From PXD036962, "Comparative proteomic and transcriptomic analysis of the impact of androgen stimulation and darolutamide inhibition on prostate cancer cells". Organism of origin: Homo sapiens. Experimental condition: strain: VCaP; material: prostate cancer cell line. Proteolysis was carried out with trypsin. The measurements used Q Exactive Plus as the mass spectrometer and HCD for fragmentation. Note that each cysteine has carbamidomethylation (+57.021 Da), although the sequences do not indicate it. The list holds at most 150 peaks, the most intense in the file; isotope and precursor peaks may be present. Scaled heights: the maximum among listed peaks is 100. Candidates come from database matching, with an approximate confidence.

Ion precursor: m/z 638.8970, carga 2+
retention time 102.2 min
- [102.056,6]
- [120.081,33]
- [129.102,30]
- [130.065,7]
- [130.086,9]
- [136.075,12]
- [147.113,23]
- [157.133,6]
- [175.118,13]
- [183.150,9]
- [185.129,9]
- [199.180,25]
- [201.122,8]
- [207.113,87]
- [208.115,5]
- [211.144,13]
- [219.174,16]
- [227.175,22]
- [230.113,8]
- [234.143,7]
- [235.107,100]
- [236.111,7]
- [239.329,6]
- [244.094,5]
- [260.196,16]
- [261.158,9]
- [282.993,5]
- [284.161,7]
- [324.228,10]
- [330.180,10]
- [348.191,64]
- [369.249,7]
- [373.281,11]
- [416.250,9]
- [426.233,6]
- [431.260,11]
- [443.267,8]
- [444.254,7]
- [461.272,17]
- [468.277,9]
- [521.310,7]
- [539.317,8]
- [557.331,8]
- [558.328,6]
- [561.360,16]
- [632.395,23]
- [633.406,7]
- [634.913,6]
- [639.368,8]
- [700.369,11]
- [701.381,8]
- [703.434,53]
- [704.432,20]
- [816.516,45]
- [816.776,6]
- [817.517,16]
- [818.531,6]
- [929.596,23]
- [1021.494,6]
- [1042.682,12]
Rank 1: SFLLLAASTLLK
Chance of being right: 0.99
Other possibilities: -
Theoretical neutral mass: 1275.7802 Da
Mass error: -0.6 ppm
Backbone bonds with an ion: 9 of 11
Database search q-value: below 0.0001
Source protein: Ubiquitin carboxyl-terminal hydrolase 34 (USP34, Q70CQ2)
Position in protein: 1694-1705
Protein's organism: Homo sapiens
Measured neutral mass: 1275.779 Da
Assigned peaks:
- immonium F, 120.08
- y1-H2O, 129.10
- y1-NH3, 130.09
- y1, 147.11
- int LA-CO, 157.13
- int LA, 185.13
- int LL-CO, 199.18
- a2, 207.11
- a2 M+1, 208.12
- int LL, 227.18
- int AAS, 230.11
- b2, 235.11
- b2 M+1, 236.11
- y2, 260.20
- int FL, 261.16
- b3-H2O, 330.18
- b3, 348.19
- int LLAA, 369.25
- y3, 373.28
- b4-H2O, 443.27
- b4, 461.27
- y5, 561.36
- y6, 632.40
- y7, 703.43
- y7 M+1, 704.43
- y8, 816.52
- y8 M+1, 817.52
- y9, 929.60
- y10, 1042.68